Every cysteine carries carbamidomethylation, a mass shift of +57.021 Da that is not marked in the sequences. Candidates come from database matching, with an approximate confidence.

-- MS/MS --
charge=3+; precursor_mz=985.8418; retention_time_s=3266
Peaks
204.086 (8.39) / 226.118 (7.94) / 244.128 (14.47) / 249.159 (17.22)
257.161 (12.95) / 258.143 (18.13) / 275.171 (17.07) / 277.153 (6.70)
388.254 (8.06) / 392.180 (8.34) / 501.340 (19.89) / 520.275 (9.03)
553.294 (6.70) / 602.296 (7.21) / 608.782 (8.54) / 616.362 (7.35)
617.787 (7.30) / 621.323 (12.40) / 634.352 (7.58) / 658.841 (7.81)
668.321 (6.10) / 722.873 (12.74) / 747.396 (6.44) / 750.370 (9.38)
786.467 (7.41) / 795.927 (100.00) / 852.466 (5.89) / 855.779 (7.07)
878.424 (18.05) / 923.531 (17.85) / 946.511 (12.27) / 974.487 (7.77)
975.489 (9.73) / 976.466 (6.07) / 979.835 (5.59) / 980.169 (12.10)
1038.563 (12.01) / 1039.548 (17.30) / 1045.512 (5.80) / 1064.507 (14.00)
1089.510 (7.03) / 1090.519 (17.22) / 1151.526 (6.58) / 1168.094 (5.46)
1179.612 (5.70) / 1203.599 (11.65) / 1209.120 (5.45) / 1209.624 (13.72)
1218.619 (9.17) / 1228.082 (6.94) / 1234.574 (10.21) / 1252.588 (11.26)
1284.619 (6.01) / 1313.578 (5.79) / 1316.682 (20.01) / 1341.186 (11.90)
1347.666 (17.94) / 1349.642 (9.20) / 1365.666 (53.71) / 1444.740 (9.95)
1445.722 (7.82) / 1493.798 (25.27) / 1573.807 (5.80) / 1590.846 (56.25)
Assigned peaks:
m/z 275.171: y2 +QK
m/z 388.254: y3 +I
m/z 501.340: y4 +L
m/z 616.362: y5 +D
m/z 786.467: y7 +AV
m/z 923.531: y8 +H
m/z 1038.563: y9 +D
m/z 634.352: y11^2+ +TK
m/z 1493.798: y13 +PE
m/z 747.396: y13^2+
m/z 1590.846: y14 +P
m/z 795.927: y14^2+
m/z 852.466: y15^2+ +L
m/z 946.511: y17^2+ +ST
m/z 1039.548: y18^2+ +W
m/z 1168.094: y20^2+ +EQ
m/z 1218.619: y21^2+ +T
m/z 277.153: b2 +YL
m/z 392.180: b3 +D
m/z 520.275: b4 +K
m/z 621.323: b5 +T
m/z 750.370: b6 +E
m/z 878.424: b7 +Q
m/z 1064.507: b8 +W
m/z 1151.526: b9 +S
m/z 1252.588: b10 +T
m/z 1365.666: b11 +L
m/z 1228.082: b21^2+
m/z 1284.619: b22^2+ +L
m/z 1341.186: b23^2+ +I
m/z 257.161: y2-H2O
m/z 258.143: y2-NH3
m/z 1573.807: y14-NH3
m/z 1209.624: y21-H2O^2+
m/z 1234.574: b10-H2O
m/z 617.787: b10-H2O^2+
m/z 1347.666: b11-H2O
m/z 249.159: a2
m/z 979.835: precursor-H2O^3+
m/z 980.169: precursor-NH3^3+
m/z 244.128: int DK
m/z 553.294: int PPETK
m/z 668.321: int PPETKD
Candidate peptides: {"YLDKTEQWSTLPPETKDHAVDLIQK": "almost certain, 99%"}
Formula: C133H207N33O43 | Monoisotopic mass: 2954.5026 Da | Explained intensity: 78% | Bond coverage: 19 of 24 | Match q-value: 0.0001 | Precursor neutral mass: 2954.504 Da | Residues the ladder does not order: Y1-L2, P13-E14, T15-K16, A19-V20, Q24-K25

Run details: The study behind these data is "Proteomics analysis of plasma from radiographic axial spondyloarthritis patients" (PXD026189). Source organism: Homo sapiens. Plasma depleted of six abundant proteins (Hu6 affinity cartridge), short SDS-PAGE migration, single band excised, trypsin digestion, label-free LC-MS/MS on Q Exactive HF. Digestion enzyme: trypsin. Data were collected on Q Exactive HF.